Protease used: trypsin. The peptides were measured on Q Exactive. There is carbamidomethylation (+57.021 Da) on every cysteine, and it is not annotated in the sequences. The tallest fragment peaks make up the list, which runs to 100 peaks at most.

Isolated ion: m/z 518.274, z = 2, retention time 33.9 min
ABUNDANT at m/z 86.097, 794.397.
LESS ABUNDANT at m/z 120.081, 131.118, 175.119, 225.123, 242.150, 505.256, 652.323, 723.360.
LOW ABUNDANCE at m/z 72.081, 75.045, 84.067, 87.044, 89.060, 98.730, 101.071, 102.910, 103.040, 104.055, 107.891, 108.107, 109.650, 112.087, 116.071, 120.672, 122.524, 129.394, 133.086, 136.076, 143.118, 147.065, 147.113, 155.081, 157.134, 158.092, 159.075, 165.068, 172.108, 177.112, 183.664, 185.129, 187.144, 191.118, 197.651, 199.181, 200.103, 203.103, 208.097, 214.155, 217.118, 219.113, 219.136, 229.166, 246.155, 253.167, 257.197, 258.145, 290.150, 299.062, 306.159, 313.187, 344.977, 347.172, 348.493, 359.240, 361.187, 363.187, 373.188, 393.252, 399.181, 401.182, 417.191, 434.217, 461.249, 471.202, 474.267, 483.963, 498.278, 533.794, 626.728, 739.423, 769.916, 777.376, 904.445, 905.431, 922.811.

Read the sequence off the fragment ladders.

With a charge of 2+, the precursor at m/z 518.274 amounts to 1034.533 Da as a neutral molecule.

Here is the y series, read from the C-terminus and starting from water plus a proton (19.018):
y1 175.119: +156.101 = R
y2 306.159: +131.040 = M
y3 434.217: +128.058 = Q
y4 505.256: +71.039 = A
y5 652.323: +147.067 = F
y6 723.360: +71.037 = A
y7 794.397: +71.037 = A
MH+ minus the last y ion: 241.14 = a gap consistent with L/I + Q

The b ions, taken from the N-terminus, build up from a proton (1.007):
b2 242.150: +241.143 = a gap consistent with L/I + Q
b3 313.187: +71.037 = A

These steps get as far as <241.143>AAFAQMR, leaving the gaps open.

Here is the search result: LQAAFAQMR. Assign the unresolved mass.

LQ weighs 241.143, for the gap of 241.143.
Calculated mass 1034.533 Da; observed 1034.533 Da.

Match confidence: very strong, 99%
Explained peaks: imm(L/I) at 86.097, imm(Q) at 101.071, imm(M) at 104.055, imm(R-NH3) at 112.087, imm(F) at 120.081, y1-NH3 at 158.092, int. QA-CO at 172.108, y1 at 175.119, int. AF-CO at 191.118, int. QA at 200.103, a2 at 214.155, int. AF at 219.113, b2-NH3 at 225.123, b2 at 242.150, int. AAF at 290.150, y2 at 306.159, b3 at 313.187, int. FAQ at 347.172, int. AAFA at 361.187, y3-NH3 at 417.191, y3 at 434.217, y4 at 505.256, y5 at 652.323, y6 at 723.360, y7-NH3 at 777.376, y7 at 794.397, y8-NH3 at 905.431